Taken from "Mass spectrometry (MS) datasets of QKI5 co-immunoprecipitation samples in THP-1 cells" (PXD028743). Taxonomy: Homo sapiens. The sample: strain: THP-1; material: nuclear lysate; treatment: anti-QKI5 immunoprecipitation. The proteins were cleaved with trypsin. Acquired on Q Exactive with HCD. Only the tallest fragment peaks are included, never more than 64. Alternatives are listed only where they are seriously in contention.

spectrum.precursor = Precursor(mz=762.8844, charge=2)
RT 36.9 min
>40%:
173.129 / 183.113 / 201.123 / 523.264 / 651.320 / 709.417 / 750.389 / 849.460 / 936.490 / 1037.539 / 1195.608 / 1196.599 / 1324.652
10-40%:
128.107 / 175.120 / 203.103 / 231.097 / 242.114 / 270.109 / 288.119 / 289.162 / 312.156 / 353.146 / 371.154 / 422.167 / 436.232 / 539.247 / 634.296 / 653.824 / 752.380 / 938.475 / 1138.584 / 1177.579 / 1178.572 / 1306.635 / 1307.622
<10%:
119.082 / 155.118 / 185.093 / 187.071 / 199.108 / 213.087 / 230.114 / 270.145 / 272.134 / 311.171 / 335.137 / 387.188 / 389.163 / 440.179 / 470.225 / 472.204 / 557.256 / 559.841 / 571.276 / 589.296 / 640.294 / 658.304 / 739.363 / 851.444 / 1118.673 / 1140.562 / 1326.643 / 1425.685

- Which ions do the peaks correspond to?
  750.389 is y6, 936.490 is y8, 1037.539 is y9, 1195.608 is y11, 523.264 is y4, 651.320 is y5, 173.129 is a2, 849.460 is y7, 1324.652 is y12, 183.113 is b2-H2O, 201.123 is b2, 1138.584 is y10, 175.120 is y1, 231.097 is internal-TQ(deam), 288.119 is internal-TQ(deam)G, 653.824 is y12-H2O^2, 270.109 is internal-TQ(deam)G-H2O, 436.232 is y3, 203.103 is internal-TT, 289.162 is y2, 1307.622 is y12-NH3, 1306.635 is y12-H2O, 312.156 is b3-H2O, 634.296 is y5-NH3, 1178.572 is y11-NH3, 187.071 is internal-Q(deam)G, 470.225 is b5-H2O, 571.276 is b6-H2O, 272.134 is y2-NH3, 185.093 is internal-TT-H2O, 658.304 is b7-H2O, 213.087 is internal-TQ(deam)-H2O, 387.188 is b4

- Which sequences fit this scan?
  {"VTQ(deam)GTTSVVQSFNR": 0.98}

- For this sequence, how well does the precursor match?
  Compared with the calculated m/z (762.8863), the error amounts to -2.5 ppm.

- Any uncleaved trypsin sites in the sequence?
  The peptide contains none.